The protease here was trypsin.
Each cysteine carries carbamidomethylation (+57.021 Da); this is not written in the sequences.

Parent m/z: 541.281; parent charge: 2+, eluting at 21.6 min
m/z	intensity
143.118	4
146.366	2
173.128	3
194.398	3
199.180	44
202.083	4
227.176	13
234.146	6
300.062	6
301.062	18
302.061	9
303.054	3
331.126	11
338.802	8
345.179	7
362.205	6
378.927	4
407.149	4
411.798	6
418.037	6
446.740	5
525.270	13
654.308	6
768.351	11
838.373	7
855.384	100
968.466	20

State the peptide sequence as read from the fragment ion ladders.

In neutral form, the 2+ precursor at m/z 541.281 has a mass of 1080.547 Da.

y ladder (C-terminus first), start = water + proton (19.018):
y2 234.146: +215.128 = a gap that fits K + S (order open)
y3 362.205: +128.059 = Q
y4 525.270: +163.065 = Y
y5 654.308: +129.038 = E
y6 768.351: +114.043 = N
y7 855.384: +87.033 = S
y8 968.466: +113.082 = L/I
MH+ - last y ion: 113.09 = L/I

Combined: LLSNEYQ<gap 215.128>. These steps give only the mass of each gap. L stands for leucine or isoleucine, which have the same mass.

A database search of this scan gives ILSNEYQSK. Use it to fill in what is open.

The gap of 215.128 is SK, calculated 215.127.
Whole peptide: calculated 1080.545 Da, measured 1080.547.

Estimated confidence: 99%
Interpreted peaks:
199.180 a2
202.083 int(SN)
227.176 b2
234.146 y2
331.126 int(SNE)
345.179 y3-NH3
362.205 y3
525.270 y4
654.308 y5
768.351 y6
838.373 y7-NH3
855.384 y7
968.466 y8